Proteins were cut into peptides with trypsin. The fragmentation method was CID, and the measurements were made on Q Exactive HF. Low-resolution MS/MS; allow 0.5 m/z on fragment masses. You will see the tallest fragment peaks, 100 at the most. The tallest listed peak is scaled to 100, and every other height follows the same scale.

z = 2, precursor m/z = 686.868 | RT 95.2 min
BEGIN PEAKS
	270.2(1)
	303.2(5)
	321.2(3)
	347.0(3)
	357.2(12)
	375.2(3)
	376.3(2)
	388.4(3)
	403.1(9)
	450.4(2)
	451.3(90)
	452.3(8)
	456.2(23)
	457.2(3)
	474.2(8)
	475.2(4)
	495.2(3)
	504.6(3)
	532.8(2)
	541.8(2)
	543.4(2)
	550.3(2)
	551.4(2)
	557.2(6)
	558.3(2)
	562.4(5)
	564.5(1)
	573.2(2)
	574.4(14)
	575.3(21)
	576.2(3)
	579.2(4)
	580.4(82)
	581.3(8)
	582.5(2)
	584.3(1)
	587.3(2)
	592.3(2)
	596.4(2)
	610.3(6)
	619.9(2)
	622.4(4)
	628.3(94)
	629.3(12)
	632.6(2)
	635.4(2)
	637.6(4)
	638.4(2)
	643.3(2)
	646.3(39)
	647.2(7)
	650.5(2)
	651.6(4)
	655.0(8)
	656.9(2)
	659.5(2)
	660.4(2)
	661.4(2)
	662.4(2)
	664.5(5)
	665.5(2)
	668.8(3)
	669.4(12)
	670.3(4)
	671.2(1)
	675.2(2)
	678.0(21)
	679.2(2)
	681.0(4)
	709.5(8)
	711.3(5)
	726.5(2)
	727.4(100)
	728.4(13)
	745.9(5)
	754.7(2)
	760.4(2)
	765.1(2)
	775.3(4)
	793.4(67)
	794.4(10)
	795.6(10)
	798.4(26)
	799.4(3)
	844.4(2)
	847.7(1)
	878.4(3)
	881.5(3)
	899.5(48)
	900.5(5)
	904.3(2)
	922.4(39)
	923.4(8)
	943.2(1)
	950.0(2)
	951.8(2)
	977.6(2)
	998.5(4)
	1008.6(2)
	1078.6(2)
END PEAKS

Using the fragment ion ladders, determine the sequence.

The precursor, m/z 686.868 with charge state 2+, has neutral mass 1371.721 Da.

y ladder (C-terminus first), start = water + proton (19.018):
y1 451.3: +432.3 = K(+304.21)
y2 580.4: +129.1 = E
y3 727.4: +147.0 = F
y4 798.4: +71.0 = A
y5 899.5: +101.1 = T
y6 998.5: +99.0 = V
MH+ minus the last y ion: 374.2 = a gap, left open

b ions: N-terminus first, starting mass one proton (1.007):
b? 375.2: +374.2 = a gap, left open
b? 474.2: +99.0 = V
b? 575.3: +101.1 = T
b? 646.3: +71.0 = A
b? 793.4: +147.1 = F
b? 922.4: +129.0 = E
From the last b ion up to MH+ less water: 432.3 = K(+304.21)

What the steps support is <gap 374.2>VTAFEK[+304.2071]; they leave the rest open.

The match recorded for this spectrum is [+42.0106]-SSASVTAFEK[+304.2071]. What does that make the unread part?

374.2: [+42.0106]-SSAS, 374.144 by calculation
Its calculated mass is 1371.721 Da, and the precursor gives 1371.721.

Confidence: very strong, 99%
Peak labels: 727.4 [y3], 628.3 [b7-H2O], 451.3 [y1], 580.4 [y2], 793.4 [b8], 899.5 [y5], 922.4 [b9], 646.3 [b7], 798.4 [y4], 456.2 [b5-H2O], 678.0 [parent-H2O(2+)], 575.3 [b6], 728.4 [y3 isotope], 357.2 [b4-H2O], 629.3 [b7-H2O isotope], 794.4 [b8 isotope], 474.2 [b5], 452.3 [y1 isotope], 581.3 [y2 isotope], 923.4 [b9 isotope], 647.2 [b7 isotope], 557.2 [b6-H2O], 900.5 [y5 isotope], 562.4 [y2-H2O], 998.5 [y6], 622.4 [y9(2+)], 775.3 [b8-H2O], 799.4 [y4 isotope], 881.5 [y5-H2O], 576.2 [b6 isotope], 375.2 [b4], 457.2 [b5-H2O isotope], 558.3 [b6-H2O isotope]